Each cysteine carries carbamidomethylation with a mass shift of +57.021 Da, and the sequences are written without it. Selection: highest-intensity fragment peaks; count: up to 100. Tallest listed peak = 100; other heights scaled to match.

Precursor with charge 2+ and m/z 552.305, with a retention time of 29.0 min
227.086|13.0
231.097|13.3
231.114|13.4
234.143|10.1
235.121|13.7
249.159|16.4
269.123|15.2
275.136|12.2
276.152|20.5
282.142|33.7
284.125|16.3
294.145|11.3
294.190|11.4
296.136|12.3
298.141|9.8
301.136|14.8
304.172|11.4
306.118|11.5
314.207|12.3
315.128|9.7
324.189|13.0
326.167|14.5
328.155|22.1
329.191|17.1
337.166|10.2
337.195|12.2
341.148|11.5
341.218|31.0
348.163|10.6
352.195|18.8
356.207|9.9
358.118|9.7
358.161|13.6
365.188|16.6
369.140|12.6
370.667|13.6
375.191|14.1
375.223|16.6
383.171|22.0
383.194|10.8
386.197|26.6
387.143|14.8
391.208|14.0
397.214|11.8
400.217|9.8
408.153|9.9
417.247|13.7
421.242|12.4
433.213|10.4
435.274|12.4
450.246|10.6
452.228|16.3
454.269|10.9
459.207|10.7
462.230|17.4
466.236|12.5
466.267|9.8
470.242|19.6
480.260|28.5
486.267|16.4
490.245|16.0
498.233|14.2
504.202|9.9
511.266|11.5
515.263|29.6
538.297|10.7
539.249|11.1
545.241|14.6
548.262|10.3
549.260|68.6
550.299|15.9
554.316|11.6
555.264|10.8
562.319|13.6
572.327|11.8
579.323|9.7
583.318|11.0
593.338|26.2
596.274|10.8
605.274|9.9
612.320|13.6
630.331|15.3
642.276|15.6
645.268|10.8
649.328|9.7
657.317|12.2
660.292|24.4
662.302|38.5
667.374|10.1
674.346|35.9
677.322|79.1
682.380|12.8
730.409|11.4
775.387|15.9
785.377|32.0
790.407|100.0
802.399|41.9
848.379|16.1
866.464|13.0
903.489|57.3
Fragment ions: 462.230 [y4]; 549.260 [y5]; 275.136 [y5^2+]; 677.322 [y6]; 790.407 [y7]; 903.489 [y8]; 314.207 [b3]; 660.292 [y6-NH3]
Rank 1: SILLQSSAER (confidence 99%)
Modified residues: none | Elemental formula: C46H82N14O17 | Calculated mass: 1102.5982 Da | Share of listed intensity explained: 21% | Bonds covered: 5 of 9 | Precursor neutral mass: 1102.595 Da
Likely also present: TGHALLHTLYGQAM(+15.99)K [z=3] - 294.145 [y2]; 296.136 [b3]; 365.188 [y3]; 480.260 [b5]; 593.338 [b6]

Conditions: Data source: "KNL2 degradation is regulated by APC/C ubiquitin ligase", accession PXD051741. The sample was taken from Arabidopsis thaliana. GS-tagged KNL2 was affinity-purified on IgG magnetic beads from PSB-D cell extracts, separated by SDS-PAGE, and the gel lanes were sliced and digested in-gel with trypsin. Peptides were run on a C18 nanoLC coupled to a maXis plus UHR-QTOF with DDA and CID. Sample details: extract: IgG bead affinity purification, in-gel tryptic digest. The protease used was trypsin. The experiment used maXis as its mass spectrometer.